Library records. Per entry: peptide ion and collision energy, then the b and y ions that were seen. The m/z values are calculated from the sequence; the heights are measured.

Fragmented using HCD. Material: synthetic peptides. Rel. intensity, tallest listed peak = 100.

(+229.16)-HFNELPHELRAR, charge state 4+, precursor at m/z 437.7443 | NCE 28
* 175.119: 15 = y1
* 184.118: 5 = b1(2+)
* 246.156: 2 = y2
* 257.652: 2 = b2(2+)
* 258.174: 11 = y4(2+)
* 261.152: 1 = y6(3+)
* 293.503: 6 = y7(3+)
* 314.674: 31 = b3(2+)
* 322.696: 2 = y5(2+)
* 367.229: 45 = b1
* 379.195: 26 = b4(2+)
* 391.225: 24 = y6(2+)
* 435.737: 2 = b5(2+)
* 439.751: 100 = y7(2+)
* 496.293: 13 = y8(2+)
* 514.298: 10 = b2
* 515.341: 4 = y4
* 560.815: 10 = y9(2+)
* 617.836: 10 = y10(2+)
* 628.340: 10 = b3
* 644.384: 5 = y5
* 691.370: 3 = y11(2+)
* 757.383: 18 = b4
* 781.443: 3 = y6
* 870.467: 3 = b5
* 878.495: 3 = y7

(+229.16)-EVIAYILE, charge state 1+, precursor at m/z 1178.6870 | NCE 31
* 261.145: 1 = y2
* 359.213: 21 = b1
* 458.281: 42 = b2
* 571.365: 55 = b3
* 642.402: 90 = b4
* 805.466: 100 = b5
* 918.550: 56 = b6
* 1031.634: 18 = b7

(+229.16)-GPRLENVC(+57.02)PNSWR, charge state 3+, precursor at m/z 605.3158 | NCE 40
* 175.119: 100 = y1
* 270.676: 21 = b3(2+)
* 287.192: 17 = b1
* 327.218: 3 = b4(2+)
* 330.167: 6 = y5(2+)
* 361.198: 15 = y2
* 391.740: 20 = b5(2+)
* 410.182: 2 = y6(2+)
* 448.230: 13 = y3
* 448.761: 41 = b6(2+)
* 498.295: 32 = b7(2+)
* 540.346: 3 = b3
* 562.273: 12 = y4
* 578.311: 50 = b8(2+)
* 626.837: 3 = b9(2+)
* 659.326: 94 = y5
* 683.859: 31 = b10(2+)
* 727.375: 11 = b11(2+)
* 782.472: 6 = b5
* 819.357: 42 = y6
* 896.515: 12 = b6
* 918.425: 16 = y7
* 995.584: 8 = b7
* 1032.468: 23 = y8
* 1155.614: 8 = b8
* 1161.511: 11 = y9
* 1274.595: 11 = y10

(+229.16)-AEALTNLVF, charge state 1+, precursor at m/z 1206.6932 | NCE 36
* 301.207: 21 = b1
* 430.250: 77 = b2
* 501.287: 100 = b3
* 614.371: 65 = b4
* 715.419: 43 = b5
* 829.462: 75 = b6
* 942.546: 23 = b7
* 1041.614: 4 = b8

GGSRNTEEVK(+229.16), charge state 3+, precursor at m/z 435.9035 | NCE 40
* 115.050: 3 = b2
* 238.176: 1 = y2(2+)
* 287.141: 2 = b6(2+)
* 358.183: 10 = b4
* 376.276: 100 = y1
* 472.226: 10 = b5
* 475.344: 32 = y2
* 573.274: 7 = b6
* 604.387: 16 = y3
* 702.317: 14 = b7
* 733.429: 3 = y4
* 831.359: 6 = b8